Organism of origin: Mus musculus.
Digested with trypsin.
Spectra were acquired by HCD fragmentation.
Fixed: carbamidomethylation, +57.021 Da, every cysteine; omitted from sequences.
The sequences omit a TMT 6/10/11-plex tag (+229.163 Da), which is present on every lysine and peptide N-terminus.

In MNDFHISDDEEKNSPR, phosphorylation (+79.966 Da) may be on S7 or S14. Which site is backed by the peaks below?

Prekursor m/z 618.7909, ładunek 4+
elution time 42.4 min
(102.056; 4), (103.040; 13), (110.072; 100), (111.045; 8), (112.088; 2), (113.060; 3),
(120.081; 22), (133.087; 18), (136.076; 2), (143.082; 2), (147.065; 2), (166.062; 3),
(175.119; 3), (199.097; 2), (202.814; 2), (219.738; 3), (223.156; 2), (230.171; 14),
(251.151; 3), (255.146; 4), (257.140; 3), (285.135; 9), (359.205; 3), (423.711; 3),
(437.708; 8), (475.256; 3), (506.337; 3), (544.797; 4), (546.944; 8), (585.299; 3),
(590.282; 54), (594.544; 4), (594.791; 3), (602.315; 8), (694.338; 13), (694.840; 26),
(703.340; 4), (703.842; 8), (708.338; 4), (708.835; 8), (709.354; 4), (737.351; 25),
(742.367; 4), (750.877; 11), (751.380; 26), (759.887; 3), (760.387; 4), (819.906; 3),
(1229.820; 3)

The modification resides on S7; written in full, MNDFHIS[Phospho]DDEEKNSPR. Take y3 at 359.205, y7²⁺ at 544.797 and y8²⁺ at 602.315: this evidence fits S7 and not S14.

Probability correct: 0.99
Fragment matches: imm. H 110.072, b3 590.282, b4 737.351, imm. F 120.081, cleaved tag 230.171, y10-H3PO4²⁺ 694.338, y11-H3PO4²⁺ 750.877, int. FH 285.135, y8²⁺ 602.315, b5²⁺ 437.708, y7²⁺ 544.797, y2-NH3 255.146, imm. E 102.056, a4 709.354, b2 475.256, int. FH-CO 257.140, y3 359.205, int. HI 251.151, y1 175.119, imm. R-NH3 112.088, int. HI-CO 223.156